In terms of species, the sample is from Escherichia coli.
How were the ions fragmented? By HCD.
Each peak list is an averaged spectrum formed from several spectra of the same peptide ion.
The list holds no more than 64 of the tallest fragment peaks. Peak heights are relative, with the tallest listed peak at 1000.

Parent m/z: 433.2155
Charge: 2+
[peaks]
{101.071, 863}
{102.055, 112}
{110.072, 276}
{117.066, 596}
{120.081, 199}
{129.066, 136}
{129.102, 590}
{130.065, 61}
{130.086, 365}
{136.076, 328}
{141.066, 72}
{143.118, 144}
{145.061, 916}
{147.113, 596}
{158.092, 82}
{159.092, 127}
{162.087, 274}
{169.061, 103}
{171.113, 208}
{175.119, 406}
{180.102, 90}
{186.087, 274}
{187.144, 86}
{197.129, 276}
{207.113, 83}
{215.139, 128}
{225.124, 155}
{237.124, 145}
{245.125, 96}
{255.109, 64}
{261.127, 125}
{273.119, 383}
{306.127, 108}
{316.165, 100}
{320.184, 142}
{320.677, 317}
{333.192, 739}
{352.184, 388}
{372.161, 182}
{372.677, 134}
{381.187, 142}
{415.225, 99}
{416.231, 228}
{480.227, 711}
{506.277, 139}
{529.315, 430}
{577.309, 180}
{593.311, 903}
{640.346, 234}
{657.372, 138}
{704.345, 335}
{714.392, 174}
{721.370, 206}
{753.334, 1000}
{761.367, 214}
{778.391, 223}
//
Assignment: SGQIM[Oxidation]WK (confidence 99%)
PTMs: oxidation on M5
Elemental formula: C38H60N10O11S
Calculated monoisotopic mass: 864.4164 Da
Explained intensity: 61%
Protein match: Outer membrane protein assembly factor BamB (bamB, P77774)
Residues: 274-280
Residues the ladder does not order: none
Annotated peaks:
101.071  imm(Q)
117.066  a2
129.102  y1-H2O
130.086  y1-NH3
145.061  b2
147.113  y1
158.092  internal GQ-CO
159.092  imm(W)
186.087  internal GQ
245.125  a3
255.109  b3-H2O
261.127  internal IM[Oxidation]
273.119  b3
316.165  y2-NH3
333.192  y2
381.187  y6-NH3++
416.231  y3-CH4SO
480.227  y3
529.315  y4-CH4SO
593.311  y4
657.372  y5-CH4SO
704.345  y5-NH3
714.392  y6-CH4SO
721.370  y5
761.367  y6-NH3
778.391  y6